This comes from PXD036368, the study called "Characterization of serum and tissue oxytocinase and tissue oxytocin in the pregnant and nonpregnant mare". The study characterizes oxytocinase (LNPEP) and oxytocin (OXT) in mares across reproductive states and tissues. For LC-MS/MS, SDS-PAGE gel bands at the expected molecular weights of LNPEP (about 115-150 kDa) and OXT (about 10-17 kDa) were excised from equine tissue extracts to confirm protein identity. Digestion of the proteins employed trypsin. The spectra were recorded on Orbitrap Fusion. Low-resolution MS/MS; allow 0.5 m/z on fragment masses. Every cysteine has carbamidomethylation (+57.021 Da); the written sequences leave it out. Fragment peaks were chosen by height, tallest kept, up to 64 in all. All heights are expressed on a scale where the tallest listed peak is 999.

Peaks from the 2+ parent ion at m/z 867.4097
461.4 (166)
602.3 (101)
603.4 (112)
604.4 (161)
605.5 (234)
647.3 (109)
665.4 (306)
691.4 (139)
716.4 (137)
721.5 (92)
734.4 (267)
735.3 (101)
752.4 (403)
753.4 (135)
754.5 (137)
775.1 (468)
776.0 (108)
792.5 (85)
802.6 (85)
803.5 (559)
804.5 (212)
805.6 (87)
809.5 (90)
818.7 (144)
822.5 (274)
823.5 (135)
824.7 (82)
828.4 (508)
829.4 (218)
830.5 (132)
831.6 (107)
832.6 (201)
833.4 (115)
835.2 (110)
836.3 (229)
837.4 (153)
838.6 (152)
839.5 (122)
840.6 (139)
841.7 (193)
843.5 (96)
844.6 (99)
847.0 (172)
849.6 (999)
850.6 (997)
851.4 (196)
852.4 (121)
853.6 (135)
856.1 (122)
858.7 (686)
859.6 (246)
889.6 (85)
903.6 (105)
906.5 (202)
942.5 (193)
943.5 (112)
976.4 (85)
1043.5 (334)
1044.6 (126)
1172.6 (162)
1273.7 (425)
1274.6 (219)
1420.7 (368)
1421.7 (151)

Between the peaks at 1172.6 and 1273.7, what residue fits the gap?
Measured gap 101.1 versus residue mass 101.0: a match to threonine (T).

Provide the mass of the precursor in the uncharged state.
Taking the proton mass 1.00728 off the m/z and then multiplying by 2 gives 1732.805 Da.

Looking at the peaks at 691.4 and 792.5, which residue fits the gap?
gap=101.1; residue=threonine (T); residue mass=101.0

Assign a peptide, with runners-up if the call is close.
ANKFTETNPETYYR
Est. probability: 99%
Close rivals: nothing close

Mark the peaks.
461.4 is b_4 | 602.3 is y_4 | 691.4 is b_6 | 775.1 is y_12^2 | 792.5 is b_7 | 828.4 is y_6 | 829.4 is y_6 M+1 | 858.7 is parent-H2O^2 | 906.5 is b_8 | 942.5 is y_7 | 943.5 is y_7 M+1 | 1043.5 is y_8 | 1044.6 is y_8 M+1 | 1172.6 is y_9 | 1273.7 is y_10 | 1274.6 is y_10 M+1 | 1420.7 is y_11 | 1421.7 is y_11 M+1

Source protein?
Low-density lipoprotein receptor-related protein 2 (LRP2, F6ZGI6), residues 632 to 645.